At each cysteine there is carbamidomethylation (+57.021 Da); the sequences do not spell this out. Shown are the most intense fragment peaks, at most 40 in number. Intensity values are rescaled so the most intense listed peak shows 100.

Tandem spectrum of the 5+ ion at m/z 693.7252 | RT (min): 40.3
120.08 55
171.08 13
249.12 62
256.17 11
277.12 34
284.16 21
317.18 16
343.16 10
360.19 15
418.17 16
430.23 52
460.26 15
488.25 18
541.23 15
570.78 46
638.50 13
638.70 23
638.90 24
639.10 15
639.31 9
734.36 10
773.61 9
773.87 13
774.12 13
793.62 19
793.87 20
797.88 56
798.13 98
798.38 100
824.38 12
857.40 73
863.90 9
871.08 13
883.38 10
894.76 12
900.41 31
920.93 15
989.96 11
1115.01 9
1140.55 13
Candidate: FEPGQSHAGVVQYSHNQMQEHVDMRSPNVR [uncertain]
Neutral mass: 3463.590 Da
Annotated peaks: 249.12 = a2, 120.08 = Imm-F, 430.23 = y7^2, 277.12 = b2, 638.90 = y28^5 iso2, 638.70 = y28^5 iso1, 639.10 = y28^5 iso3, 920.93 = y15^2, 871.08 = y22^3, 638.50 = y28^5, 894.76 = y23^3, 256.17 = internal-GVV, 734.36 = y12^2, 863.90 = y14^2

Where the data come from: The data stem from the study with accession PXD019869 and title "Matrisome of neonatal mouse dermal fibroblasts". Sample from Mus musculus. Conditions of this sample: material: extracellular matrix deposited by neonatal dermal fibroblasts; genotype: wild type; extract: decellularized matrix, urea solubilized, deglycosylated, Lys-C/trypsin digest. The proteins underwent trypsin digestion. Data acquired on LTQ Orbitrap Velos.